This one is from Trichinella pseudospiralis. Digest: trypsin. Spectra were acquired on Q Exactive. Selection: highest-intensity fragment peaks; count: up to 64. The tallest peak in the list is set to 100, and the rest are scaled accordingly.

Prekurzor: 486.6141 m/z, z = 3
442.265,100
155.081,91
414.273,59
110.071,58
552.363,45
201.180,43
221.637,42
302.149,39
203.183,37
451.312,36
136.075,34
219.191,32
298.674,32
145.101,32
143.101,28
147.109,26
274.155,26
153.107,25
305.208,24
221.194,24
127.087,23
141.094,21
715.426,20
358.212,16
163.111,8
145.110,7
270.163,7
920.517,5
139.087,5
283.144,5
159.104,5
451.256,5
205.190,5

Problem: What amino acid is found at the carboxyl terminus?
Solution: Lysine, K.

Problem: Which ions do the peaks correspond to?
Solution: y1 at 451.312 | y2 at 552.363 | y3 at 715.426 | y3++ at 358.212 | b1 at 442.265 | b1++ at 221.637 | b2++ at 270.163 | b3++ at 298.674 | y5-H2O++ at 451.256 | a1 at 414.273 | int(PG-CO) at 127.087 | int(PG) at 155.081 | int(PGF) at 302.149 | Imm-H at 110.071 | Imm-Y at 136.075 | tag ion at 305.208

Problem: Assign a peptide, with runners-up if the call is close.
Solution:
#1 [iTRAQ8plex]-HPGFYTK[iTRAQ8plex] | 98%

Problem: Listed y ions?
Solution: y1, y2 and y3.

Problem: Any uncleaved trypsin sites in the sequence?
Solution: No, none.

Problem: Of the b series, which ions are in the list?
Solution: b1, b2 and b3.

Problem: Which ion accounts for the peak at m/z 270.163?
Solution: The peak at m/z 270.163 belongs to b2++, i.e. the first 2 residues (HP), charge 2+.